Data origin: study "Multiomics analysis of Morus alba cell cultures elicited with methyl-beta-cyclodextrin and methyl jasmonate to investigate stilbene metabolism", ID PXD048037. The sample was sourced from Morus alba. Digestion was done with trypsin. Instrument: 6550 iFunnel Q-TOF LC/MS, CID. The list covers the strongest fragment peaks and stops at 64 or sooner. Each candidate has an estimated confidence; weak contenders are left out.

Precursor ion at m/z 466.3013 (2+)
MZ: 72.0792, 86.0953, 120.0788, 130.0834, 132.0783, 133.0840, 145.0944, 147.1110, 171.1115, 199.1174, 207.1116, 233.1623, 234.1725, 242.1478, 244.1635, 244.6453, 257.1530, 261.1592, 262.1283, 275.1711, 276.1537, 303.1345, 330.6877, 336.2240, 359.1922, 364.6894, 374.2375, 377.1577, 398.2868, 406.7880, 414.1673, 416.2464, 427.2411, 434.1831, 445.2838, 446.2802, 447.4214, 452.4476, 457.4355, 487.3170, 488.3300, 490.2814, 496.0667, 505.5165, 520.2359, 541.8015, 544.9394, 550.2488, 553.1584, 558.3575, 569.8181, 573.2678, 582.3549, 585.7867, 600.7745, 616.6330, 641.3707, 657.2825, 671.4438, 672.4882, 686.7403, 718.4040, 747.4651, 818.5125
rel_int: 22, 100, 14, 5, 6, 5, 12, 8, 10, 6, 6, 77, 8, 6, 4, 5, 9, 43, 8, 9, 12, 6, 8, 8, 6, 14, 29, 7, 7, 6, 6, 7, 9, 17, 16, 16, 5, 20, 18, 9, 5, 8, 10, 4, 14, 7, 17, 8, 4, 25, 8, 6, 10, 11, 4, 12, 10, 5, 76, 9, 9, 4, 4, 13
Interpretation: LFLIGLQK
Confidence in the match: 50%
Also possible: LFLLGLQK - 50%
Measured neutral mass: 930.588 Da
Peaks accounted for for the first candidate: 86.0953 is imm(L/I), 120.0788 is imm(F), 147.1110 is y1, 171.1115 is internal IG, 233.1623 is a2, 242.1478 is internal LQ, 261.1592 is b2, 275.1711 is y2, 336.2240 is y6^2, 374.2375 is b3, 445.2838 is y4, 558.3575 is y5, 671.4438 is y6, 818.5125 is y7